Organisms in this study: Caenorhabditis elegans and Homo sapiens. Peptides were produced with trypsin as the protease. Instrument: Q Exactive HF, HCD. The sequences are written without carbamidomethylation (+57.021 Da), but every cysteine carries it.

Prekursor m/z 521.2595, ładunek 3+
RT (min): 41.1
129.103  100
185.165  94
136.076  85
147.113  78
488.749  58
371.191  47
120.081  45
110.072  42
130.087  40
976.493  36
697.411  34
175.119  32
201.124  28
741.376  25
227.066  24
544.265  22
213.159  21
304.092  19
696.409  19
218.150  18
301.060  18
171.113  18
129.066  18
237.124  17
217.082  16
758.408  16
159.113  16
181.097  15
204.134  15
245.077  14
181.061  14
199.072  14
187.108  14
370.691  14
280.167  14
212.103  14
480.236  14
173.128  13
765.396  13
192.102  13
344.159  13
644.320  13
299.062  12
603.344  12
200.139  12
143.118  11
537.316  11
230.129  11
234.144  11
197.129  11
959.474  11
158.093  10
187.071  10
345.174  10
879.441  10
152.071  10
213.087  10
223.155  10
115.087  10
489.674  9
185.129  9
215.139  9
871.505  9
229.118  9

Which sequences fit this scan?
LVEDEPNNNSFRK, 99%

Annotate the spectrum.
m/z 129.10: y1-H2O
m/z 185.17: a2
m/z 147.11: y1
m/z 488.75: y8(2+)
m/z 120.08: immonium F
m/z 130.09: y1-NH3
m/z 976.49: y8
m/z 544.27: y9-H2O(2+)
m/z 213.16: b2
m/z 480.24: y8-NH3(2+)
m/z 765.40: y6
m/z 537.32: y4
m/z 959.47: y8-NH3
m/z 879.44: y7

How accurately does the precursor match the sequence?
m/z calculated: 521.2584. Resulting error: +2.2 ppm.

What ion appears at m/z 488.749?
Identity of m/z 488.749: y8(2+) - the last 8 residues (PNNNSFRK), charge 2+.

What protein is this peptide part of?
ER membrane protein complex subunit 2 (emc-2, O76630, Caenorhabditis elegans), residues 112 to 124.